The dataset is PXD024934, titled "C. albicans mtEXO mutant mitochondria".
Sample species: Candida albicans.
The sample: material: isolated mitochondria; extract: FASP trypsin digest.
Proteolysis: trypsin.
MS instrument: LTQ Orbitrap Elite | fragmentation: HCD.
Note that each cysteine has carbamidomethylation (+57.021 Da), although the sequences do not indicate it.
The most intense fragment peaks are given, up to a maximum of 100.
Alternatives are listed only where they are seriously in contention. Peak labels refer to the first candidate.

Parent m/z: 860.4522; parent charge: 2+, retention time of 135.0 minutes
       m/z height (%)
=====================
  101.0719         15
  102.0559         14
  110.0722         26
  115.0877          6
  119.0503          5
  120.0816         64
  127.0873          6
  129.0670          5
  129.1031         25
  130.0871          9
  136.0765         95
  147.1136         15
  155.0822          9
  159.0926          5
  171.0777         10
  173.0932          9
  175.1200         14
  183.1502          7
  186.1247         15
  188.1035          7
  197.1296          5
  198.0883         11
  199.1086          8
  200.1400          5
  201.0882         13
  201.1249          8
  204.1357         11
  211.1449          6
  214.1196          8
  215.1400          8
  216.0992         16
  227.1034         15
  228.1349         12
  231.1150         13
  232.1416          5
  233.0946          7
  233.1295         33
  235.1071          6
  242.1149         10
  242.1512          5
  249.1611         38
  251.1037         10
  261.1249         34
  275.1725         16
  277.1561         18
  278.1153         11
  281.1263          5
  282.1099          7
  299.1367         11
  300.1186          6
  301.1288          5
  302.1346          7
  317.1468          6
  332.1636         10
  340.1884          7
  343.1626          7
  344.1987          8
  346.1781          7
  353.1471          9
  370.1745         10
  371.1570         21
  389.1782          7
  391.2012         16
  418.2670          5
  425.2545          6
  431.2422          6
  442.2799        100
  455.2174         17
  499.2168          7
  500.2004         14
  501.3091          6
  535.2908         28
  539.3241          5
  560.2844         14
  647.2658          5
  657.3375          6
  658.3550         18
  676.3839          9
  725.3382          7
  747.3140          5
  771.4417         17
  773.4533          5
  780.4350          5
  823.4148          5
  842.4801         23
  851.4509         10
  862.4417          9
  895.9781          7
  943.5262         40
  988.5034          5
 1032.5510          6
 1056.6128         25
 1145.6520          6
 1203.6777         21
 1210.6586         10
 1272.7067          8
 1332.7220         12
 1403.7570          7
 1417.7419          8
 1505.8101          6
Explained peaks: 442.28 y_4 | 120.08 imm F | 943.53 y_9 | 1056.61 y_10 | 842.48 y_8 | 371.16 b_4-NH3 | 1203.68 y_11 | 658.36 y_6 | 771.44 y_7 | 216.10 b_2 | 101.07 a_1 | 102.06 imm E | 175.12 y_1 | 500.20 b_5-NH3 | 1332.72 y_12 | 198.09 b_2-H2O | 299.14 b_3-H2O | 851.45 precursor-H2O^2 | 370.17 b_4-H2O | 1403.76 y_13 | 188.10 a_2 | 302.13 int(TAE) | 499.22 b_5-H2O | 300.12 b_3-NH3 | 425.25 y_4-NH3 | 317.15 b_3 | 232.14 y_2 | 647.27 b_6-NH3
Proposed peptide: QSTAEFLTAITDPIGR, 0.99
Precursor error: +3.4 ppm
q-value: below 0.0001
Protein: ATP-binding cassette transporter (SNQ2, A0A1D8PQ95)
Stretches of unproven order: Q1-S2, T11-D12, P13-I14